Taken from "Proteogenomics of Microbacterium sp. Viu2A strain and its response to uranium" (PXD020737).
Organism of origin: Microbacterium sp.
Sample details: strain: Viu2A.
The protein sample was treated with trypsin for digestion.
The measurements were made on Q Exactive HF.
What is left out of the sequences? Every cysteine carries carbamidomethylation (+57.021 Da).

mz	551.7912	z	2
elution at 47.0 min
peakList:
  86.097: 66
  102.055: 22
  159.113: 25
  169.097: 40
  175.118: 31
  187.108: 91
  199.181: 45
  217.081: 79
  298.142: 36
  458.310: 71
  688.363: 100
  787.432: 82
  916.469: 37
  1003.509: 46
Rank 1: VSEVDDALVR (confident, 99%)
PTMs: none | Molecular formula: C46H79N13O18 | Theoretical neutral mass: 1101.5666 Da | Mass error: +1.1 ppm | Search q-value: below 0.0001 | Measured neutral mass: 1101.568 Da | Order not shown by the fragments: A7-V9
Matched peaks:
Imm-L/I	86.097
Imm-E	102.055
a(2)	159.113
b(2)-H2O	169.097
y(1)	175.118
b(2)	187.108
SE internal	217.081
b(3)-H2O	298.142
y(4)	458.310
y(6)	688.363
y(7)	787.432
y(8)	916.469
y(9)	1003.509